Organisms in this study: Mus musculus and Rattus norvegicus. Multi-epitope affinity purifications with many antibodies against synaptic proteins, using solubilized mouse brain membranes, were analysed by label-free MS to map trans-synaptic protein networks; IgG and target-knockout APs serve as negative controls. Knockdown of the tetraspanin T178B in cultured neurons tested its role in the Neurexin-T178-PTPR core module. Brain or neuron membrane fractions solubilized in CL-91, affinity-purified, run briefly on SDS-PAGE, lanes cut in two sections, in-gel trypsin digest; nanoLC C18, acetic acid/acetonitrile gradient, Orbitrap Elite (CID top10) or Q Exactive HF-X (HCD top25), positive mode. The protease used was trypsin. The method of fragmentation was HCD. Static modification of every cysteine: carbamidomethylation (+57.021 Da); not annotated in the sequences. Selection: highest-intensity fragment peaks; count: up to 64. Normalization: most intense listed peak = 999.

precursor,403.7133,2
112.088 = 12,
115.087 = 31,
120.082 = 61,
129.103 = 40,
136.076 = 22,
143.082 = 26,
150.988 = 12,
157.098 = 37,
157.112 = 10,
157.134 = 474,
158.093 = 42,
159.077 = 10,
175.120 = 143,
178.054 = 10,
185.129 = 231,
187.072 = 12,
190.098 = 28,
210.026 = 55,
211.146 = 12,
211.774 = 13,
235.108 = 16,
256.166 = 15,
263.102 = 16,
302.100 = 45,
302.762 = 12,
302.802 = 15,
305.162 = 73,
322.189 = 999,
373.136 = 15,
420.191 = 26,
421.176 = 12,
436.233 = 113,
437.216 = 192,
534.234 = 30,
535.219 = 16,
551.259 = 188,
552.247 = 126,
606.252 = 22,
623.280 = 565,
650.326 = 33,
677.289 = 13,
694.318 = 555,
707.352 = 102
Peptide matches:
1. LAANDFR (95%)
Mods: none; Chemical formula: C35H55N11O11; Monoisotopic mass: 805.4083 Da; Precursor error: +4.7 ppm; Bonds covered: 5 of 6; Measured neutral mass: 805.412 Da
Peak identities:
112.09  imm. R-NH3
115.09  internal AA-CO
120.08  imm. F
143.08  internal AA
157.13  a2
158.09  y1-NH3
175.12  y1
185.13  b2
235.11  internal DF-CO
256.17  b3
263.10  internal DF
305.16  y2-NH3
322.19  y2
420.19  y3-NH3
437.22  y3
534.23  y4-NH3
551.26  y4